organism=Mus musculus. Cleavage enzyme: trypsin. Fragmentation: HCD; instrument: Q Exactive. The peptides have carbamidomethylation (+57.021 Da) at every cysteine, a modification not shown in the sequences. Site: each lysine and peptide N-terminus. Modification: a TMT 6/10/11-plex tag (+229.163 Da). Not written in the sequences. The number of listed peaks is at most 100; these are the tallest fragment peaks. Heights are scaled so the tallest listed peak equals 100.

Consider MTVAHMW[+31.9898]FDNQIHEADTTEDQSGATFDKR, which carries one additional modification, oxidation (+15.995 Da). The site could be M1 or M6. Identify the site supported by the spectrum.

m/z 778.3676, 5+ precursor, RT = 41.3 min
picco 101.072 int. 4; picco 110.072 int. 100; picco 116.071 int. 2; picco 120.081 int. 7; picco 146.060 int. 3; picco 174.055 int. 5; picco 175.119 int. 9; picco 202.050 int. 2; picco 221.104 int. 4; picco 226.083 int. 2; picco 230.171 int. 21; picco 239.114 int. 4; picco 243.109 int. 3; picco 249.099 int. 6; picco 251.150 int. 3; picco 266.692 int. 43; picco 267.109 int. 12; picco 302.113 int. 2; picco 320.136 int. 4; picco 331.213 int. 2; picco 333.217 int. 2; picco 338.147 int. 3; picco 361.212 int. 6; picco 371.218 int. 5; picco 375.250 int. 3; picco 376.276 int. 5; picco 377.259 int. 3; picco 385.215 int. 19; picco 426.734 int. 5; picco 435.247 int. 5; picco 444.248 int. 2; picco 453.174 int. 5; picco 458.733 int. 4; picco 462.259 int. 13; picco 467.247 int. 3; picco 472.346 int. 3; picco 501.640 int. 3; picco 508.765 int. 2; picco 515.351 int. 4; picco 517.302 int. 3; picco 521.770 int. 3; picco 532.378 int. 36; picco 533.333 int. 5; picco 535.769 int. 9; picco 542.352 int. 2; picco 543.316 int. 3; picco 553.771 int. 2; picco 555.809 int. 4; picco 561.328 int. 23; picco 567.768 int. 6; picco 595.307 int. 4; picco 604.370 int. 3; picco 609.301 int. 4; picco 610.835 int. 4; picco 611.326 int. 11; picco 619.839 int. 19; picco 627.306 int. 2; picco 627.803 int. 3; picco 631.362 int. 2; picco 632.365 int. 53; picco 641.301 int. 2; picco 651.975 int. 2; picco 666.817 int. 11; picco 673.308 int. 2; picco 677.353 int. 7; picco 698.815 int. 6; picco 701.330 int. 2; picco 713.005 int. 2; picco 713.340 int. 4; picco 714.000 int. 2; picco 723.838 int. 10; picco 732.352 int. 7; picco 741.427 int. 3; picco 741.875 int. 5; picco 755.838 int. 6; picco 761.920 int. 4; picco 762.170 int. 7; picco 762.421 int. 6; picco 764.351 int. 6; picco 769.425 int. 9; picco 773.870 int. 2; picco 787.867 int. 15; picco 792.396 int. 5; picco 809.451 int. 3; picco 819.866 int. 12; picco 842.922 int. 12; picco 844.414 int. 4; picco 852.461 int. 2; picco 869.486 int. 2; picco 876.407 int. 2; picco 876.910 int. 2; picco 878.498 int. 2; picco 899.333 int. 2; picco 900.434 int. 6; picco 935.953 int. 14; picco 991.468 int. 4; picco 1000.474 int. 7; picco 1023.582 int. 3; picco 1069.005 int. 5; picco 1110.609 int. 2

On the basis of b5++ at 385.215, b3 at 561.328 and b4 at 632.365, the site that fits is M6, not M1. Site = M6; peptide = MTVAHM[+15.9949]W[+31.9898]FDNQIHEADTTEDQSGATFDKR.

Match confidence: fairly high, 90%
Interpreted peaks: 101.07 [Q immonium]; 110.07 [H immonium]; 120.08 [F immonium]; 175.12 [y1]; 230.17 [whole tag]; 239.11 [int(HE-CO)]; 243.11 [int(NQ)]; 249.10 [int(HE-H2O)]; 251.15 [int(IH)]; 266.69 [y2++]; 267.11 [int(HE)]; 320.14 [int(HEA-H2O)]; 333.22 [a1]; 338.15 [int(HEA)]; 361.21 [b1]; 385.22 [b5++]; 444.25 [b2-H2O]; 453.17 [int(HEAD)]; 458.73 [b6++]; 462.26 [b2]; 515.35 [y2-NH3]; 532.38 [y2]; 533.33 [a3]; 543.32 [b3-H2O]; 555.81 [y8++]; 561.33 [b3]; 567.77 [b7++]; 604.37 [a4]; 610.84 [y9-H2O++]; 611.33 [y9-NH3++]; 619.84 [y9++]; 632.37 [b4]; 641.30 [b8++]; 673.31 [b14+++]; 677.35 [y10++]; 698.82 [b9++]; 713.01 [y17+++]; 713.34 [y17+++ iso1]; 741.43 [a5]; 741.88 [y11++]; 755.84 [b10++]; 769.43 [b5]; 792.40 [y12++]; 819.87 [b11++]; 842.92 [y13++]; 852.46 [b6-CH4SO]; 876.41 [b12++]; 876.91 [b12++ iso1]; 878.50 [y5-NH3]; 900.43 [y14++]; 935.95 [y15++]; 1000.47 [y16++]; 1023.58 [y7]; 1069.01 [y17++]; 1110.61 [y8]